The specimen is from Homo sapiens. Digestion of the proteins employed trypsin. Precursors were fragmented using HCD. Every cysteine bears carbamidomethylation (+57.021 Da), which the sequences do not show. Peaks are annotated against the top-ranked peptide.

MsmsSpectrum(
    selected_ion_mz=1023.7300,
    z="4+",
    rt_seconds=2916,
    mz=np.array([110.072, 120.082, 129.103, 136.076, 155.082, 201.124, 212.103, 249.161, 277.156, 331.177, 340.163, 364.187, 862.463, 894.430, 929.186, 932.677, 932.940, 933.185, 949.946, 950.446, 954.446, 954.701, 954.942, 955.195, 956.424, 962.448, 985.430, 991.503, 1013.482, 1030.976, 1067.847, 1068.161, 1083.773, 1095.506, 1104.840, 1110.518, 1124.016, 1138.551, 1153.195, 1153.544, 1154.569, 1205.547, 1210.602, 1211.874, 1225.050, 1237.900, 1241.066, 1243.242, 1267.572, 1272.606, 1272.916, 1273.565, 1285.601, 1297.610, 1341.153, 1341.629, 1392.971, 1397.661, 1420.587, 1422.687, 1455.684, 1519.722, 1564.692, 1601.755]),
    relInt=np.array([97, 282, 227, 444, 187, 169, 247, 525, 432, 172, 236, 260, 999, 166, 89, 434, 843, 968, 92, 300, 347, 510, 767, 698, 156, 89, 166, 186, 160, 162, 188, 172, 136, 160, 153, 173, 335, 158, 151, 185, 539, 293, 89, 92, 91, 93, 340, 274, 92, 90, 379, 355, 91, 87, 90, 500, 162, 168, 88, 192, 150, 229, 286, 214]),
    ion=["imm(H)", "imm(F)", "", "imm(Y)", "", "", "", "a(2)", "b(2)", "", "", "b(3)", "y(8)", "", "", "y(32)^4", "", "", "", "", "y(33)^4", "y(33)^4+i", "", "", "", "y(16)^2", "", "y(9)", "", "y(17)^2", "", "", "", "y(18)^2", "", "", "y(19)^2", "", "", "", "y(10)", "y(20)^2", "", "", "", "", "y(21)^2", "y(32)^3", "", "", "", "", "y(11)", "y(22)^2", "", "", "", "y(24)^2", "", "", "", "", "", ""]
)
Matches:
1. LYSPSSQQYQDISIAYGEHLMQEHMYEPAGLMFAR picked at isotope +1 - 85%
Molecular formula: C182H268N46O56S3 | Monoisotopic mass: 4089.8699 Da | Backbone bonds with an ion: 14 of 34